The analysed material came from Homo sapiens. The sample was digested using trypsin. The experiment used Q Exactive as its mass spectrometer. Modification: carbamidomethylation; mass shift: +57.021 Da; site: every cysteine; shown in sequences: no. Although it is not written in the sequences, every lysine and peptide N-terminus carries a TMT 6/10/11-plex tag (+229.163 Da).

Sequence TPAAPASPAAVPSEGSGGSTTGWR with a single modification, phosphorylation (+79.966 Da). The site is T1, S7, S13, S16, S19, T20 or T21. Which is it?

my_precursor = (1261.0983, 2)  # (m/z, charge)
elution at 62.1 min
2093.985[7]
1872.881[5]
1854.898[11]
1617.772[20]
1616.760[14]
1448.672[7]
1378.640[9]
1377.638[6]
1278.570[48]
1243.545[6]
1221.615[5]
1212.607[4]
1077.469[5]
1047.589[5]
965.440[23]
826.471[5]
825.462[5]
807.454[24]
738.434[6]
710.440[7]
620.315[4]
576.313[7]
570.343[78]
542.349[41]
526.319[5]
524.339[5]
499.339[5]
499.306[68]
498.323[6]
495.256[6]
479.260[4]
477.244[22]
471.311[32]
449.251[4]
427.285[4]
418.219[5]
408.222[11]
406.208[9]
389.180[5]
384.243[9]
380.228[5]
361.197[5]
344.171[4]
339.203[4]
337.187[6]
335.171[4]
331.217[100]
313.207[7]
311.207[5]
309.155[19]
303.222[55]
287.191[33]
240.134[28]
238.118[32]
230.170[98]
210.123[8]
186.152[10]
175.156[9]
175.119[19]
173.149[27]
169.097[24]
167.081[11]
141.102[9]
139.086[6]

Fits S7, not T1: b1 at 331.217, b3 at 499.306 and b4 at 570.343. The fragment evidence, y13 at 1278.570, y15 at 1448.672 and y17 at 1616.760, agrees with S7 but not with S13. Modification at S7 explains y10 at 965.440, y13 at 1278.570 and y17 at 1616.760; modification at S16 does not. The modification sits at S7, so the peptide is TPAAPAS[+79.9663]PAAVPSEGSGGSTTGWR.

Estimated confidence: 99%
Annotated peaks: 175.119 y1, 361.197 y2, 418.219 y3, 620.315 y5, 965.440 y10, 1278.570 y13, 1377.638 y14, 1448.672 y15, 1616.760 y17, 331.217 b1, 499.306 b3, 570.343 b4, 738.434 b6, 344.171 y2-NH3, 807.454 b7-H3PO4, 303.222 a1, 471.311 a3, 542.349 a4, 710.440 a6, 141.102 internal PA-CO, 169.097 internal PA, 240.134 internal PAA, 337.187 internal PAAP, 339.203 internal PAAV, 408.222 internal PAAPA, 230.170 cleaved tag, 1378.640 y14 13C, 1617.772 y17 13C